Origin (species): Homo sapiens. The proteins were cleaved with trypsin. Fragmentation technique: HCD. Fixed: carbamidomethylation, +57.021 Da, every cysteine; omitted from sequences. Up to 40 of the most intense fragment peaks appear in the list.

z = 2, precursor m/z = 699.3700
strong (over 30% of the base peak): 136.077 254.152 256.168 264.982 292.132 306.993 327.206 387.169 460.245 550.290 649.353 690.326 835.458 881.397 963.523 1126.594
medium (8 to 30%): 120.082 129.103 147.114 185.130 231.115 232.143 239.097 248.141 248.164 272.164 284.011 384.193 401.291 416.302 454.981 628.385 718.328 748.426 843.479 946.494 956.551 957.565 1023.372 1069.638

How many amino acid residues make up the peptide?
It has 13 residues.

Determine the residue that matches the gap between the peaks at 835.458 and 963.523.
The residue mass of glutamine (Q) is 128.059, which matches the gap of 128.065.

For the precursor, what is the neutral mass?
The value is 1396.725 Da, the product of (m/z − 1.00728) and 2.

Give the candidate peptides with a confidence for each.
  ASIYQSVVTNTSK, probability 0.99

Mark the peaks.
y8	835.458
b3-18	254.152
y6	649.353
y10	1126.594
Imm-Y	136.077
y9	963.523
y5	550.290
internal YQ	292.132
y7	748.426
y9-17	946.494
y1-18	129.103
b3	272.164
y1	147.114

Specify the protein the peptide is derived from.
Flavin-containing monooxygenase 2 (FMO2, Q99518), residues 52 to 64.

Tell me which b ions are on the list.
b3.

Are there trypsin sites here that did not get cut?
No site was missed.

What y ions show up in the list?
y1, y5, y6, y7, y8, y9 and y10.